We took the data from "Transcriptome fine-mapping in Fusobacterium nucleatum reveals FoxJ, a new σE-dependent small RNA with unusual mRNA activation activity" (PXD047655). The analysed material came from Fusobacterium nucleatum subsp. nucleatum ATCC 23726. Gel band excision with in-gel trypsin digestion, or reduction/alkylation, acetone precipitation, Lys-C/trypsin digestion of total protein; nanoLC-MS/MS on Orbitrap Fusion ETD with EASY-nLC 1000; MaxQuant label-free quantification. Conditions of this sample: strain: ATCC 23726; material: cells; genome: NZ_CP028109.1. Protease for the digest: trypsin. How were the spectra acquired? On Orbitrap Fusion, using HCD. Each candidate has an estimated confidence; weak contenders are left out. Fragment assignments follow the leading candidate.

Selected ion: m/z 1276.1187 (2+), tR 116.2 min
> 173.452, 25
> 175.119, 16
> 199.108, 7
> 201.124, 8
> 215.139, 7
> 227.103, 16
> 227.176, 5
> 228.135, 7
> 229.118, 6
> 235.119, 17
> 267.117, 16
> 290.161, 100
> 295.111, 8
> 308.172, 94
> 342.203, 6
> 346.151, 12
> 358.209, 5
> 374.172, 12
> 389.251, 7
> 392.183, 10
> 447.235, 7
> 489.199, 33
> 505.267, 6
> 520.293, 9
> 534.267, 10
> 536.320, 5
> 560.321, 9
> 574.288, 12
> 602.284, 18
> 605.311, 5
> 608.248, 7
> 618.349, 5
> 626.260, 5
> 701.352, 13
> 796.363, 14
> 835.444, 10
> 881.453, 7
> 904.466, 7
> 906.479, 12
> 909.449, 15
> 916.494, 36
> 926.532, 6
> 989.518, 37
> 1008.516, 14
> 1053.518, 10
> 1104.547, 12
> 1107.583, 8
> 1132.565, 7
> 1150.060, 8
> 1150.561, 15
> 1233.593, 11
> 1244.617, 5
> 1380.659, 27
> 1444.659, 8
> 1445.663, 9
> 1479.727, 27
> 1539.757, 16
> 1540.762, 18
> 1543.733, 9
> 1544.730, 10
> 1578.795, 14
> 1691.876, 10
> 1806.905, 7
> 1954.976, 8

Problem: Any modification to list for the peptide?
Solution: Yes. Modification entry: oxidation on M14.

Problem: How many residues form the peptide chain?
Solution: Number of residues: 22.

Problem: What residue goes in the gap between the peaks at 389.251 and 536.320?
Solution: The two peaks differ by 147.069; this matches phenylalanine (F), residue mass 147.068.

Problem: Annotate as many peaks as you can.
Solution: y(1) 175.119 | y(3) 389.251 | y(4) 536.320 | y(7) 835.444 | y(8) 906.479 | y(9) 1053.518 | y(12) 1444.659 | y(13) 1543.733 | b(3) 308.172 | b(5) 534.267 | b(7) 796.363 | b(8) 909.449 | b(9) 1008.516 | b(10) 1107.583 | y(9)-CH4SO 989.518 | y(10)-CH4SO 1104.547 | y(11)-CH4SO 1233.593 | y(12)-CH4SO 1380.659 | y(13)-CH4SO 1479.727 | y(14)-CH4SO 1578.795 | y(15)-CH4SO 1691.876 | y(16)-CH4SO 1806.905 | b(3)-H2O 290.161 | a(8) 881.453 | PEF internal 374.172 | PEFD internal 489.199 | PEFDL internal 602.284 | PEFDLV internal 701.352 | y(12) M+1 1445.663 | y(13) M+1 1544.730

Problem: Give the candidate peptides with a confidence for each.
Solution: GIHPEFDLVVFEDM[Oxidation]AGNQFLTR, very strong

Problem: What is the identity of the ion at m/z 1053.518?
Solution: The peak at m/z 1053.518 is y(9): the last 9 residues (MAGNQFLTR), charge 1+.

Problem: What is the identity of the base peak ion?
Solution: Assignment for m/z 290.161: b(3)-H2O, i.e. the first 3 residues (GIH), charge 1+ after loss of water.

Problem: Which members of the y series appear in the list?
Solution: y1, y3, y4, y7, y8, y9, y12 and y13.

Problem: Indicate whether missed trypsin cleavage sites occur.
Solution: No.